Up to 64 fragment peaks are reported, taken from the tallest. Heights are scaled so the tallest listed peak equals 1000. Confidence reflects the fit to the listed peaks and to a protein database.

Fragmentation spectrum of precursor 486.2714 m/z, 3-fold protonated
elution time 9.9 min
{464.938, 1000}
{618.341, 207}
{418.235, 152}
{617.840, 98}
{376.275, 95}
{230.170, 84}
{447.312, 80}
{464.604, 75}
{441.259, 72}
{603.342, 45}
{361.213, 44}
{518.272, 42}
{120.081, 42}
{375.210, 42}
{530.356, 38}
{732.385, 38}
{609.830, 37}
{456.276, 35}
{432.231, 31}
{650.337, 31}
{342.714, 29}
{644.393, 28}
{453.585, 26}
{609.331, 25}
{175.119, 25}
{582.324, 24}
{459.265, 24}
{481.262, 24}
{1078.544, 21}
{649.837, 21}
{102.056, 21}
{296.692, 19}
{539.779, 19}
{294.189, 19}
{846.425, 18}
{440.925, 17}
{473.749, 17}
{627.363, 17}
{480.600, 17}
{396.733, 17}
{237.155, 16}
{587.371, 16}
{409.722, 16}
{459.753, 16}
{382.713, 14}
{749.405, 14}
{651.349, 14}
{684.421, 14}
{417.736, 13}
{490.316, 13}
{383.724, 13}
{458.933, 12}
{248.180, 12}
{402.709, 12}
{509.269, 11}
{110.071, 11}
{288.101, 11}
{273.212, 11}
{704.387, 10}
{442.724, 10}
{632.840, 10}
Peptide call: (+229.16)-SRFENM(+15.99)AK(+229.16) - 99%
PTMs: a TMT 6/10/11-plex tag on the N-terminus, oxidation on M6 and a TMT 6/10/11-plex tag on K8
Cleavages seen: 5 of 7
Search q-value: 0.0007
Measured neutral mass: 1455.792 Da
Residues whose order the peaks leave open: S1-R2, F3-E4
Matched peaks: 376.28 = y1 +K(+229.16), 447.31 = y2 +A, 237.16 = b2^2 +(+229.16)-SR, 375.21 = b4^2 +FE, 432.23 = b5^2 +N, 644.39 = y4-CH4SO, 456.28 = b2-NH3, 603.34 = b3-NH3, 732.39 = b4-NH3, 846.43 = b5-NH3, 464.94 = p-CH4SO^3, 480.60 = p-NH3^3, 102.06 = Imm-E, 120.08 = Imm-F, 230.17 = tag ion

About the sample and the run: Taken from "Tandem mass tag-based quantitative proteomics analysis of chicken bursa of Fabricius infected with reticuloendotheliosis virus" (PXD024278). Sample origin: Gallus gallus. Sample conditions: strain: specific-pathogen-free chicken; material: bursa of Fabricius; fraction: 5. Proteolysis: trypsin. Instrument and fragmentation method: Q Exactive Plus, HCD.